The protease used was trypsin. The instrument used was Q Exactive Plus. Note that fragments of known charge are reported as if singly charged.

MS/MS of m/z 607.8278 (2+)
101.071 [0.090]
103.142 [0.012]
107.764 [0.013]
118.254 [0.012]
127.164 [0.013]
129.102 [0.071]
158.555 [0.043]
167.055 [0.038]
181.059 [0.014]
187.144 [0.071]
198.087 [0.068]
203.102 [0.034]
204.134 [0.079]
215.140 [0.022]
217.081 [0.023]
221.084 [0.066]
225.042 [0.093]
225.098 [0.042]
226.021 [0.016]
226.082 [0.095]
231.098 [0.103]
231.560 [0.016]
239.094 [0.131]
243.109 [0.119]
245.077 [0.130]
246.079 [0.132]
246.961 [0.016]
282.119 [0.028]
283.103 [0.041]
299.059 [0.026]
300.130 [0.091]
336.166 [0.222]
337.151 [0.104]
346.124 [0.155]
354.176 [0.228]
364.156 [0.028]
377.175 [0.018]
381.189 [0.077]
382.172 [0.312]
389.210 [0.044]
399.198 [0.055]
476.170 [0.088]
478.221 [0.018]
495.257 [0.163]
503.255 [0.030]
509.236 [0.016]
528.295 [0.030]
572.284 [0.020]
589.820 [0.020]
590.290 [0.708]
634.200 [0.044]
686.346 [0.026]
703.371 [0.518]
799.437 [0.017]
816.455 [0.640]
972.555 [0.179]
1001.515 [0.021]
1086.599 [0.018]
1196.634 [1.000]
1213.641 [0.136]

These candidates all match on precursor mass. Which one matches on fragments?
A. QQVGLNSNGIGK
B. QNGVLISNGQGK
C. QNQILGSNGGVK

The answer is QNGVLISNGQGK, option B. Totals of matched b and y ions: 2 for A, 11 for B and 3 for C.

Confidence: 99%
Ions assigned:
- y6+, 590.290
- y8+, 816.455
- y7+, 703.371
- b4-NH3+, 382.172
- y10+, 972.555
- b5-NH3+, 495.257
- b2+, 243.109
- b2-NH3+, 226.082
- b3+, 300.130
- a1+, 101.071
- y2+, 204.134
- b4-H2O+, 381.189
- y1-H2O+, 129.102
- b4+, 399.198
- y4+, 389.210
- b2-H2O+, 225.098
- b3-NH3+, 283.103
- y5+, 503.255
- b3-H2O+, 282.119
- y7-NH3+, 686.346
- y6-H2O+, 572.284
- y11+, 1086.599
- y8-NH3+, 799.437